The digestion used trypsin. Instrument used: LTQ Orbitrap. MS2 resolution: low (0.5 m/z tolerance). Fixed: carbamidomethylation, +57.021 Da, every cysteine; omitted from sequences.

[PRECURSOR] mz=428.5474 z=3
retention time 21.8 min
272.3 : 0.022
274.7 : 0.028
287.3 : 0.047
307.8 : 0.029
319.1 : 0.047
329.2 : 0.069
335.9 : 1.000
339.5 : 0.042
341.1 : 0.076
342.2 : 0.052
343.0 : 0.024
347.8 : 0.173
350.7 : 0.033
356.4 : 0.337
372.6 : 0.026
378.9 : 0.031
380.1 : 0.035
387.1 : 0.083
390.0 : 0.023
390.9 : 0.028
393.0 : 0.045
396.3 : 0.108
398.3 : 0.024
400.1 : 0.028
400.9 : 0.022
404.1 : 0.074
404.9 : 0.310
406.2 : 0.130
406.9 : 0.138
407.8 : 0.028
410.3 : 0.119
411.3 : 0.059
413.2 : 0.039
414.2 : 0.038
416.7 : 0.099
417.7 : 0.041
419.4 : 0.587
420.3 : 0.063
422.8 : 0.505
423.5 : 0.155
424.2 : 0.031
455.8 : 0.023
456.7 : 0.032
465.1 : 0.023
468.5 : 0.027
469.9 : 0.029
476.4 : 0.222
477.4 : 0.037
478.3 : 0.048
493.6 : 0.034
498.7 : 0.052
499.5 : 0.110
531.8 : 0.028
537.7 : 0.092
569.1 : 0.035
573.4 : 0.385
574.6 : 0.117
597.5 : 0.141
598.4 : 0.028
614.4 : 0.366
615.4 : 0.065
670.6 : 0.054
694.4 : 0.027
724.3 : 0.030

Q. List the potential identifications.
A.
1. FSHQNPPFGPR, probability 99%

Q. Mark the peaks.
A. y2 272.3; y3 329.2; y4 476.4; y5 573.4; y6 2+ 335.9; b5 614.4; b6 2+ 356.4; b7 2+ 404.9; p-H2O 3+ 422.8; y4 iso1 477.4; b5 iso1 615.4

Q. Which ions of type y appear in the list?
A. y2, y3, y4, y5 and y6.

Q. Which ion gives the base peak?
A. m/z 335.9 is assigned as y6 2+, that is, the last 6 residues (PPFGPR), charge 2+.

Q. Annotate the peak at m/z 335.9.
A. You are looking at y6 2+ at m/z 335.9, which corresponds to the last 6 residues (PPFGPR), charge 2+.